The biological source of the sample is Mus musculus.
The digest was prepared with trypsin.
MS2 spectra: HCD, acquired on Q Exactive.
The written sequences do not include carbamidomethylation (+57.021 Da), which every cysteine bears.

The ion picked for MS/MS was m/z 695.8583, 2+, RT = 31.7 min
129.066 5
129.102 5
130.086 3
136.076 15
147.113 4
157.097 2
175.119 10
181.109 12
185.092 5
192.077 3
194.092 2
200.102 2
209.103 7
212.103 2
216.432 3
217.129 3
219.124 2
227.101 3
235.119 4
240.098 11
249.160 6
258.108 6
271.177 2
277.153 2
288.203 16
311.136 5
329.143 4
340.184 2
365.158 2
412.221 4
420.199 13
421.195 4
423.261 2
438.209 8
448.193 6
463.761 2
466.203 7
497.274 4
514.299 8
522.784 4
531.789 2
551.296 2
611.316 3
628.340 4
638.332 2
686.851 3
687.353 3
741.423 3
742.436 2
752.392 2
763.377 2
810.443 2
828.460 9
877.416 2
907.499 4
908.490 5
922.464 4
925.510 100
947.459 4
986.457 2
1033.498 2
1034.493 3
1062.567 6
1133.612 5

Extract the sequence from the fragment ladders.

The precursor ion at m/z 695.8583 carries charge 2+, so its neutral mass is 1389.702 Da.

y series, read from the C-terminus, starting from water plus a proton (19.018):
y1 175.119: +156.101 = R
y2 288.203: +113.084 = L/I
y4 514.299: +226.096 = a gap that may be E + P (this step gives no order)
y5 628.340: +114.041 = N
y6 741.423: +113.083 = L/I
y7 828.460: +87.037 = S
y8 925.510: +97.050 = P
y9 1062.567: +137.057 = H
y10 1133.612: +71.045 = A
Going from the last y ion to the whole peptide (MH+): 257.10 = a gap that may be A + W, or C(+57.02) + P, or E + Q (this step gives no order)

b series | from N-terminus | start H+ (1.007):
b2 258.108: +257.101 = a gap that may be A + W, or C(+57.02) + P, or E + Q (this step gives no order)
b3 329.143: +71.035 = A
b4 466.203: +137.060 = H
b 763.377: +297.174 = a stretch that the mass alone does not identify
b 877.416: +114.039 = N

These singly charged ions give only part of the sequence: (257.101 Da)AHPSLN(226.096 Da)LR. L is written for L/I.

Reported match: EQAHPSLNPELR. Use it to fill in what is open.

Gap 257.101 -> EQ (257.101)
Gap 226.096 -> PE (226.095)
Whole peptide: calculated 1389.700 Da, measured 1389.702.

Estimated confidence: confident, 99%
Explained peaks:
925.510: y8
288.203: y2
181.109: int AH-CO
240.098: b2-H2O
175.119: y1
828.460: y7
438.209: a4
514.299: y4
209.103: int AH
466.203: b4
258.108: b2
448.193: b4-H2O
1062.567: y9
1133.612: y10
908.490: y8-NH3
185.092: int PS
311.136: b3-H2O
497.274: y4-NH3
907.499: y8-H2O
522.784: y9-H2O++
628.340: y5
412.221: int PSLN
329.143: b3
235.119: int HP
227.101: int PE
611.316: y5-NH3
687.353: prec-H2O++ 13C
741.423: y6
686.851: prec-H2O++
877.416: b8
531.789: y9++
212.103: int NP
340.184: int PEL
810.443: y7-H2O
157.097: int PS-CO
271.177: y2-NH3
763.377: b7
200.102: int QA